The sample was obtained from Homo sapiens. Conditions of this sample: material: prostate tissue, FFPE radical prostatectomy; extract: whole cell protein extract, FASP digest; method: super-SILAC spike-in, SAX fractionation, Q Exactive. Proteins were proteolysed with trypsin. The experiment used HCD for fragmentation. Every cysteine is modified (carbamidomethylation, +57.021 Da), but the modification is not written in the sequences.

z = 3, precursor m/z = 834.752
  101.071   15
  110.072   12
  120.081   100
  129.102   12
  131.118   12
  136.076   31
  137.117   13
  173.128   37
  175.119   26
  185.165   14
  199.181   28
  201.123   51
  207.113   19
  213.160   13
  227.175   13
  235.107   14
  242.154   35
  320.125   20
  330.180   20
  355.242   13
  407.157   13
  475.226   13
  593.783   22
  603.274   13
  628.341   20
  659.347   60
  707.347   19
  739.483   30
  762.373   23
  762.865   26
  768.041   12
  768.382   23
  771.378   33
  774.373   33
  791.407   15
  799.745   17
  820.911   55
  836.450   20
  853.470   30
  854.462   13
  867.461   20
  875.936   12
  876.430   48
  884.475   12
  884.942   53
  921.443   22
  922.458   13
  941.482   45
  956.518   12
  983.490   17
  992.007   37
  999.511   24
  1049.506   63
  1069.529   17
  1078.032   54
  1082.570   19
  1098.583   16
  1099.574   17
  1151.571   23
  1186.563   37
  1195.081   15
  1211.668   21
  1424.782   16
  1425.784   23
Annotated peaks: [(175.119, "y_1"), (475.226, "y_5"), (659.347, "y_7"), (330.180, "y_7(2+)"), (774.373, "y_8"), (921.443, "y_9"), (1049.506, "y_11"), (1186.563, "y_12"), (593.783, "y_12(2+)"), (707.347, "y_14(2+)"), (771.378, "y_15(2+)"), (820.911, "y_16(2+)"), (884.942, "y_17(2+)"), (941.482, "y_18(2+)"), (992.007, "y_19(2+)"), (1078.032, "y_21(2+)"), (1151.571, "y_22(2+)"), (768.041, "y_22(3+)"), (1195.081, "y_23(2+)"), (201.123, "b_2"), (791.407, "b_15(2+)"), (922.458, "b_17(2+)"), (762.373, "y_15-18(2+)"), (762.865, "y_15-17(2+)"), (875.936, "y_17-18(2+)"), (876.430, "y_17-17(2+)"), (983.490, "y_19-17(2+)"), (603.274, "b_6-18"), (173.128, "a_2"), (207.113, "internal SF-28"), (235.107, "internal SF"), (320.125, "internal FGD"), (407.157, "internal SFGD"), (101.071, "immonium Q"), (110.072, "immonium H"), (120.081, "immonium F"), (768.382, "y_22(3+) iso1")]
Proposed sequence: LSFGDTLQVQNIHGAFN[+0.9840]ALGGADR (99%)
Mods: deamidation on N17 | Chemical formula: C109H168N32O36 | Calculated monoisotopic mass: 2501.2299 Da | Cleavages seen: 16 of 23 | From protein: Endoplasmic reticulum-Golgi intermediate compartment protein 1 (ERGIC1, Q969X5) | Location: 153-176 | Protein's organism: Homo sapiens | Precursor neutral mass: 2501.234 Da | Order not shown by the fragments: G4-D5, N11-I12, G14-A15, A18-L19, G20-D23